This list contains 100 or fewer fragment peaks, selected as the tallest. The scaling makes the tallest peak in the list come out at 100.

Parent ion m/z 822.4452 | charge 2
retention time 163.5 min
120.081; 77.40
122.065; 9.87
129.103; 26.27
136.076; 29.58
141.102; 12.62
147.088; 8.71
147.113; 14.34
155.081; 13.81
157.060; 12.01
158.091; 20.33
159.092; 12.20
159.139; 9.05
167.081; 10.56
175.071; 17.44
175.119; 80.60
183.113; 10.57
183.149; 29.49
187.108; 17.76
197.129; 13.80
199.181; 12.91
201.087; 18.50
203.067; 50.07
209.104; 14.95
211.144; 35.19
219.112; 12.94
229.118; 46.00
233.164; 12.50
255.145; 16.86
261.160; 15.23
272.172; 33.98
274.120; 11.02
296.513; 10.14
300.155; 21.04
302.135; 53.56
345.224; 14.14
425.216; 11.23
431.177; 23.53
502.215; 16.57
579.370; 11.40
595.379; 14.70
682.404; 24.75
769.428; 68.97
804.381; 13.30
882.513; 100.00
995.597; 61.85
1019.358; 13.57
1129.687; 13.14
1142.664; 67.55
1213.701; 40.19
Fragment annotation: 175.119 y1+ +R; 345.224 y3+ +AV; 682.404 y6+ +SLH; 769.428 y7+ +S; 882.513 y8+ +L; 995.597 y9+ +L; 1142.664 y10+ +F; 1213.701 y11+ +A; 203.067 b2+ +SD; 302.135 b3+ +V; 431.177 b4+ +E; 502.215 b5+ +A; 158.091 y1-NH3+; 175.071 a2+; 201.087 int EA; 209.104 int HA; 219.112 int AF; 229.118 int VE; 233.164 int FL-CO; 261.160 int FL; 300.155 int VEA; 425.216 int SSLH; 120.081 Imm-F
Best match: SDVEAFLLSSLHAVR 99%
Mods: none
Molecular formula: C73H118N20O23
Precursor mass error: +4.8 ppm
Backbone bonds with an ion: 10 of 14
Source protein: Uncharacterized protein (CHLRE_07g317850v5, A8I6L8)
Stretches of unproven order: S1-D2, S10-H12, A13-V14

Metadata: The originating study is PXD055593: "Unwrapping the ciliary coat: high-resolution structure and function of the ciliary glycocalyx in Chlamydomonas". The sample analysed here came from Chlamydomonas reinhardtii. Recorded for this sample: strain: M32; genotype: wild type; material: isolated cilia. The digesting enzyme was trypsin. Acquired on Q Exactive HF with HCD.